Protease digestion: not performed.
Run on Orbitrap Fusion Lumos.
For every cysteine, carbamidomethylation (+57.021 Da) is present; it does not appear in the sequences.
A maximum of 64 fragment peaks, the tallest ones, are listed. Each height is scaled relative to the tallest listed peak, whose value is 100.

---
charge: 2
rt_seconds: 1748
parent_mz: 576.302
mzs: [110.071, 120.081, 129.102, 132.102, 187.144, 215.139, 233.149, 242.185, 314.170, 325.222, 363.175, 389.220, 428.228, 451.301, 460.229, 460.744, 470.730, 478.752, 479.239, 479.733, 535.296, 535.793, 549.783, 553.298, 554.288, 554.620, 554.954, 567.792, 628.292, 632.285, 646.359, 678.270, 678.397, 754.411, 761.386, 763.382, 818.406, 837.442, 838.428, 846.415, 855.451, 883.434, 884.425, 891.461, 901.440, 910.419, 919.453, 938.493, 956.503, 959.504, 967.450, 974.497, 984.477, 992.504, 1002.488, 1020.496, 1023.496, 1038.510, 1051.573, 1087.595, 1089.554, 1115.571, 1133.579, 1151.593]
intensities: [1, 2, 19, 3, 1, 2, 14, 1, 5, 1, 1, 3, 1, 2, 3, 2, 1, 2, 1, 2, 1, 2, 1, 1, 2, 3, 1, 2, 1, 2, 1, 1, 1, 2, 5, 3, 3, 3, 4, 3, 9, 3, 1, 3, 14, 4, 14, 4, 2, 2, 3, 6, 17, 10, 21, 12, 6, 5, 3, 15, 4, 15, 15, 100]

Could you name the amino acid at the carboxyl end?
Leucine or isoleucine, written L/I.

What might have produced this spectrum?
KLM[Oxidation]KEDGTTL
Probability: 99%
Runners-up: -

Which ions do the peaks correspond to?
1151.59 = parent, 1002.49 = b(9)-H2O, 901.44 = b(8)-H2O, 233.15 = y(2), 919.45 = b(8), 1020.50 = b(9), 992.50 = a(9), 855.45 = b(8)-CH4SO, 1023.50 = y(9), 761.39 = b(6), 910.42 = y(8), 763.38 = y(7), 818.41 = b(7), 389.22 = b(3), 846.42 = y(8)-CH4SO, 132.10 = y(1), 460.23 = b(8) 2+, 891.46 = a(8), 956.50 = b(9)-CH4SO, 215.14 = y(2)-H2O, 567.79 = parent-NH3 2+, 959.50 = y(9)-CH4SO, 754.41 = b(7)-CH4SO, 325.22 = b(3)-CH4SO, 242.19 = b(2), 646.36 = b(5)

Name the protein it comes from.
Dedicator of cytokinesis protein 2 (DOCK2, Q92608, Homo sapiens), residues 533 to 542.

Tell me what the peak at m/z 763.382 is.
The ion y(7) accounts for m/z 763.382: the last 7 residues (KEDGTTL), charge 1+.

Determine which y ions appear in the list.
y1, y2, y7, y8 and y9.

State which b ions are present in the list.
b2, b3, b5, b6, b7, b8 and b9.